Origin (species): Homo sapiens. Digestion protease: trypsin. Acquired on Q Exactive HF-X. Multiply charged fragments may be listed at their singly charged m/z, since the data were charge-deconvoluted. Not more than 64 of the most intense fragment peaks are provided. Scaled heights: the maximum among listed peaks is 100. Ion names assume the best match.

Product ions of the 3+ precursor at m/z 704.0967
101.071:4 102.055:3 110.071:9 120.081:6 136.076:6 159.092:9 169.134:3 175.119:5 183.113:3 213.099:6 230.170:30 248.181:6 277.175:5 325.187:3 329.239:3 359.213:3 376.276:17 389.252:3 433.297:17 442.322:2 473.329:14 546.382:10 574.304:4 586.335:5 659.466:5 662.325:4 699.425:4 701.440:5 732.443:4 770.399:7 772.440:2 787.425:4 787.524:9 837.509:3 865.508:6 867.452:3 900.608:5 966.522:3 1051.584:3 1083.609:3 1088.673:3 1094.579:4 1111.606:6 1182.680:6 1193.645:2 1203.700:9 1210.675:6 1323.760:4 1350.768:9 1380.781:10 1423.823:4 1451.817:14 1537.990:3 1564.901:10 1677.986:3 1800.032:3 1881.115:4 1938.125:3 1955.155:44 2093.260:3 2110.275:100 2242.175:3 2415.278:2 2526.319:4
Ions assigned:
mz,ion
376.276,y1
433.297,y2
546.382,y3
659.466,y4
787.524,y6
900.608,y7
574.304,b3
787.425,b5
1111.606,b8
1210.675,b9
1323.760,b10
1380.781,b11
1451.817,b12
1564.901,b13
1677.986,b14
770.399,b5-NH3
867.452,b6-NH3
966.522,b7-NH3
1094.579,b8-NH3
1193.645,b9-NH3
1083.609,a8
1182.680,a9
1423.823,a12
2110.275,p
325.187,internal PVQ
101.071,immonium Q
102.055,immonium E
230.170,tag ion
Assignment: (tmt)-SQEGRPVQVIGALIGK(tmt) - high, 99%
Modifications: a TMT 6/10/11-plex tag on the N-terminus and a TMT 6/10/11-plex tag on K16; Molecular formula: C88[13C]8H166N24[15N]2O26; Calculated monoisotopic mass: 2109.2676 Da; Bonds covered: 10 of 15; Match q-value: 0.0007; Residues the ladder does not order: S1-E3, G4-R5, P6-Q8